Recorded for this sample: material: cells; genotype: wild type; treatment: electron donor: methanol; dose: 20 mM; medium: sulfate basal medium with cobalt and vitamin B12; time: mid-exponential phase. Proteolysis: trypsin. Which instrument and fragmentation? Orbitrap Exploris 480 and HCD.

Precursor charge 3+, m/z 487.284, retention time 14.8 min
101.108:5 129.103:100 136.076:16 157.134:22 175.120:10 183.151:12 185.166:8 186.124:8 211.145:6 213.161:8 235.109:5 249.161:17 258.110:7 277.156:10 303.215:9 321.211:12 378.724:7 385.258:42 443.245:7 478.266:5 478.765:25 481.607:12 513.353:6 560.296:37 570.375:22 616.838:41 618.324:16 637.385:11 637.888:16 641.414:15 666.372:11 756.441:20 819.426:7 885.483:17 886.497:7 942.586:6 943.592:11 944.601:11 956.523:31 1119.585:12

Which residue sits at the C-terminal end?
R, that is, arginine.

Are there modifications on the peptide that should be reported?
No, there is none to report.

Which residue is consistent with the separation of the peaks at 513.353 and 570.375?
The gap comes to 57.022. The residue that fits is glycine (G), residue mass 57.021.

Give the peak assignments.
{"175.120": "y1 +R", "385.258": "y3 +PL", "513.353": "y4 +K", "570.375": "y5 +G", "641.414": "y6 +A", "321.211": "y6++", "756.441": "y7 +D", "378.724": "y7++", "885.483": "y8 +E", "443.245": "y8++", "956.523": "y9 +A", "478.765": "y9++", "1119.585": "y10 +Y", "560.296": "y10++", "616.838": "y11++ +L", "666.372": "y12++ +V", "819.426": "b7", "211.145": "b2-NH3", "101.108": "a1", "481.607": "precursor-NH3+++", "185.166": "internal VL-CO", "186.124": "internal GK", "213.161": "internal VL", "235.109": "internal YA", "249.161": "internal LY-CO", "277.156": "internal LY", "136.076": "imm(Y)"}

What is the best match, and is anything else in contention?
KVLYAEDAGKPLR (very strong, 99%)

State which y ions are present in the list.
y1, y3, y4, y5, y6, y7, y8, y9, y10, y11 and y12.